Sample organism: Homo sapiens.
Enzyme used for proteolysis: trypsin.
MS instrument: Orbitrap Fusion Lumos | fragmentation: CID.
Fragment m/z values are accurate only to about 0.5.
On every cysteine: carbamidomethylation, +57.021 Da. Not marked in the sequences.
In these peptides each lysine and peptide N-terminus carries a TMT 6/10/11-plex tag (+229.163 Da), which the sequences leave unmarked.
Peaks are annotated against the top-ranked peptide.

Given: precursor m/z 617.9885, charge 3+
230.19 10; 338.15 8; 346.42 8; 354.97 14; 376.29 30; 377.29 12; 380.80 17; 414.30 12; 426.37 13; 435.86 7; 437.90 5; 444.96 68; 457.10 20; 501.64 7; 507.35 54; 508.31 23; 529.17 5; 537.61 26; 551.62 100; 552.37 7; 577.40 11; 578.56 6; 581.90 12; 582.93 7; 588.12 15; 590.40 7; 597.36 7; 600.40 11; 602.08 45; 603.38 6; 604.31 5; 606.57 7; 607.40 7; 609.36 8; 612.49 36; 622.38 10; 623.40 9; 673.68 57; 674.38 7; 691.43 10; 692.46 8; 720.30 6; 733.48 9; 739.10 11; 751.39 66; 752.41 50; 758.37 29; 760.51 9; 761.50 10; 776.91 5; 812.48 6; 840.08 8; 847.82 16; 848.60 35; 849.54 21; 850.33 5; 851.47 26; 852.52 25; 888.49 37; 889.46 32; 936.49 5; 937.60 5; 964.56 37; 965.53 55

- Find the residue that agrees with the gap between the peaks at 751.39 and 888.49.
  The separation is 137.10, consistent with histidine (H) at residue mass 137.06.

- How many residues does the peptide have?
  11 residues in total.

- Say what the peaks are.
  376.29 y1 +K; 507.35 y2 +M; 622.38 y3 +D; 751.39 y4 +E; 888.49 y5 +H; 444.96 y5²⁺; 414.30 b2 +AL; 577.40 b3 +Y; 691.43 b4 +N; 851.47 b5 +C; 426.37 b5²⁺; 964.56 b6 +I; 551.62 b7²⁺ +H; 673.68 b9²⁺ +ED; 739.10 b10²⁺ +M; 733.48 y4-H2O; 435.86 y5-H2O²⁺; 674.38 b4-NH3; 508.31 y2 isotope

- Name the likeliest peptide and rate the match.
  ALYNCIHEDMK
Conf.: 99%